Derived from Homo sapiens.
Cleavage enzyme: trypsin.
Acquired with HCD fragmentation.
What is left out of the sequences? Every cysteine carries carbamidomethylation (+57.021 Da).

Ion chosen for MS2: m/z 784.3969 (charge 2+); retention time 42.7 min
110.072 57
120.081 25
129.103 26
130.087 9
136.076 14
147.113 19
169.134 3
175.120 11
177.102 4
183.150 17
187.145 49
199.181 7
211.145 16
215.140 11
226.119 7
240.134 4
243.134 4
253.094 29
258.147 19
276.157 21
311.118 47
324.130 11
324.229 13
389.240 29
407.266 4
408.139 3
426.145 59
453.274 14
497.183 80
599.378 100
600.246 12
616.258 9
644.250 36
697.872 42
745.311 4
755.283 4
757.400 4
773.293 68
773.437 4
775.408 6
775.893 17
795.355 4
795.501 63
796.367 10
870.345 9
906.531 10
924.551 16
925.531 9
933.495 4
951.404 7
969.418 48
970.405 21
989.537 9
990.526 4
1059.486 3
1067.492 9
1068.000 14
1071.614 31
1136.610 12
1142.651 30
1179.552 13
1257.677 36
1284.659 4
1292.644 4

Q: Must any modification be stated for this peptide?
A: Modified: yes (acetylation on the N-terminus).

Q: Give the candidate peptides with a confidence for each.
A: (ac)-MHDAFEPVPILEK - firm, 99%

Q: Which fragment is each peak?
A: y5 (599.378); b4 (497.183); b6 (773.293); y7 (795.501); b3 (426.145); H immonium (110.072); b8 (969.418); b2 (311.118); y12 2+ (697.872); b5 (644.250); y11 (1257.677); y9 (1071.614); y10 (1142.651); int(HD) (253.094); y3 (389.240); y1-H2O (129.103); F immonium (120.081); y2 (276.157); y2-H2O (258.147); y1 (147.113); int(PI-CO) (183.150); y8 (924.551); int(PI) (211.145); int(PILE) (453.274); int(PIL) (324.229); b10 (1179.552); int(LE-CO) (215.140); int(HDA) (324.130); y8-H2O (906.531); b7 (870.345); a5 (616.258); y1-NH3 (130.087); b8-H2O (951.404); int(PVPI) (407.266); b11 (1292.644); b6-H2O (755.283); int(LE) (243.134); b3-H2O (408.139)

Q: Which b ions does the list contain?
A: b2, b3, b4, b5, b6, b7, b8, b10 and b11.

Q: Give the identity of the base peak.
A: The identity of the m/z 599.378 peak is y5: the last 5 residues (PILEK), charge 1+.

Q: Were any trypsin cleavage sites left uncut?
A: Missed sites: 0.